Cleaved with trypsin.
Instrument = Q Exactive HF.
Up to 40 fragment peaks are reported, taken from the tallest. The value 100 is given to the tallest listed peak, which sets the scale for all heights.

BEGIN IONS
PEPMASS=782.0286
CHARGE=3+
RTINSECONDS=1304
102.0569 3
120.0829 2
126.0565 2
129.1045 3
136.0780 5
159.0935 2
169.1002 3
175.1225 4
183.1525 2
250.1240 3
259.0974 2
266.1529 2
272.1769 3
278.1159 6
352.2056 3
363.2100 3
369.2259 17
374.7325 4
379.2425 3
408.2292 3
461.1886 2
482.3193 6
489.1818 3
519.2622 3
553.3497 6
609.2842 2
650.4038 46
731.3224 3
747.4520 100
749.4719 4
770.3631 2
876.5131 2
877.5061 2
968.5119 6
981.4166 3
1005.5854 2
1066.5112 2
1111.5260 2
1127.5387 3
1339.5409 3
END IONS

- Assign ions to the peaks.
  175.12 y1
272.18 y2
369.23 y3
482.32 y4
553.35 y5
650.40 y6
747.45 y7
876.51 y8
489.18 b4
981.42 b8
1339.54 b11
352.21 y3-NH3
609.28 y11-NH3 2+
278.12 b3-H3PO4
519.26 b5-H3PO4
770.36 b7-H3PO4
1127.54 b10-H3PO4
169.10 internal PA
266.15 internal PPA
102.06 imm E

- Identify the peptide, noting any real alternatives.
  (pyro)-QS(ph)PLQNHLEDNEEPPALPPR
Confidence: secure, 99%

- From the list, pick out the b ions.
  b4, b8 and b11.

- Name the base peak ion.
  The ion at m/z 747.4520 is y7, corresponding to the last 7 residues (PPALPPR), charge 1+.

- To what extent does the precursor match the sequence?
  Theoretical m/z = 782.0250, thus error = +4.6 ppm.

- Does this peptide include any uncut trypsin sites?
  Count: 0.